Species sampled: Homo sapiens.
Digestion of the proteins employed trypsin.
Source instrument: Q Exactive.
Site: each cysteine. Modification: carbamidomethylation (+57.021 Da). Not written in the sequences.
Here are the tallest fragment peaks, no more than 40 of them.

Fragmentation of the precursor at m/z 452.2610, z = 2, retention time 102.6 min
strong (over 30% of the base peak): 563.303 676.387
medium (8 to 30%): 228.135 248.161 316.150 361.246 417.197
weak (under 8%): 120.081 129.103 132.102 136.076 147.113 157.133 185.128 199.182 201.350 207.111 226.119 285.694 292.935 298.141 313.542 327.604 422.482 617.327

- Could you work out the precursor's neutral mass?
  902.507 Da, the result of (m/z minus 1.00728) times 2.

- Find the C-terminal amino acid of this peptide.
  K, lysine.

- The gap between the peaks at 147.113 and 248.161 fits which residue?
  Gap: 101.048 | Match: threonine (T) | Residue mass: 101.048

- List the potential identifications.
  {"QVIDSLTK": "confident, 99%"}

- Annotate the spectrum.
  y1-H2O 129.103
y1 147.113
b2 228.135
y2 248.161
internal-IDS-H2O 298.141
internal-IDS 316.150
y3 361.246
internal-DSLT 417.197
y5 563.303
y6 676.387

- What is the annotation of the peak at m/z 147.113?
  m/z 147.113 is assigned as y1, that is, the last residue (K), charge 1+.

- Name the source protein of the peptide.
  Olfactory receptor 5H8 (OR5H8, P0DN80), residues 295 to 302.

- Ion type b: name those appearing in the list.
  b2.

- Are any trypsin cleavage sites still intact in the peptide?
  Zero missed sites.